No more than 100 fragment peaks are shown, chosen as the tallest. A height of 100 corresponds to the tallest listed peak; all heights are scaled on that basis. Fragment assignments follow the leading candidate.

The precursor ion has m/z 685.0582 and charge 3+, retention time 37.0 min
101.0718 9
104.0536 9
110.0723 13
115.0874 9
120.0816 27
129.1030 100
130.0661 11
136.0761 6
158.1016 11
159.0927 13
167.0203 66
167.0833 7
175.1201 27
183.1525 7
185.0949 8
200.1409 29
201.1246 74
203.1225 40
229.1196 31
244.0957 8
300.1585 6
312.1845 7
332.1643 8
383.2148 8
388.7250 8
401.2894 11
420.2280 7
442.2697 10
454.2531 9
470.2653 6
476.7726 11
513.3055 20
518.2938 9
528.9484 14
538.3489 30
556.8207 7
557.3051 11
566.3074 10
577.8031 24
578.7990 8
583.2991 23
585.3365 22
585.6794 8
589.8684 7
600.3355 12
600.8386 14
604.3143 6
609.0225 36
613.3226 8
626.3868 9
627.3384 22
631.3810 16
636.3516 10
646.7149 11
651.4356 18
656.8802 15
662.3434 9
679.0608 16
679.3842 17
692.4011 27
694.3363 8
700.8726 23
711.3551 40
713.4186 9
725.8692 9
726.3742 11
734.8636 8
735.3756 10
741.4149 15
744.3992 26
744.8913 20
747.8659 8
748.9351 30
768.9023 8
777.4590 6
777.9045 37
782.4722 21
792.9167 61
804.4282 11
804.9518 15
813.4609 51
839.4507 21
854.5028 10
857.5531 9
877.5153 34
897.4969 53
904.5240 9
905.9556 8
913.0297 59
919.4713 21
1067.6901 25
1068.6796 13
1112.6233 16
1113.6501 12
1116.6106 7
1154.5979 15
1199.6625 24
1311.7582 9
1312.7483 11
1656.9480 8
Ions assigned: 104.0536 (imm. M); 110.0723 (imm. H); 175.1201 (y1); 201.1246 (a2); 229.1196 (b2); 300.1585 (b3); 401.2894 (y3); 442.2697 (int IAKE); 513.3055 (y8^2); 538.3489 (y4); 556.8207 (y9^2); 557.3051 (b5); 600.3355 (y10^2); 600.8386 (y10^2 13C); 609.0225 (y16^3); 627.3384 (b12-H2O^2); 636.3516 (b12^2); 646.7149 (y17^3); 651.4356 (y5); 656.8802 (y11^2); 679.0608 (parent-H2O^3); 679.3842 (parent-NH3^3); 692.4011 (y12^2); 713.4186 (a7); 741.4149 (b7); 748.9351 (y13^2); 782.4722 (y6); 804.9518 (y14-NH3^2); 813.4609 (y14^2); 854.5028 (b8); 877.5153 (y15^2); 897.4969 (y7); 904.5240 (y16-NH3^2); 913.0297 (y16^2); 1112.6233 (y9); 1199.6625 (y10); 1312.7483 (y11)
Best candidate: DIAKELALSSKDMLHLLR (0.99)
Mods: none
Mass error: +6.1 ppm
Intensity explained: 44%
Bond coverage: 16 of 17
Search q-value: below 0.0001
Order not shown by the fragments: none

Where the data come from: The sample: material: cells; genotype: wild type; treatment: electron donor: ethanol; dose: 20 mM; medium: sulfate basal medium with cobalt and vitamin B12; time: mid-exponential phase. Proteins were subjected to digestion with trypsin. Instrument: Orbitrap Exploris 480, HCD.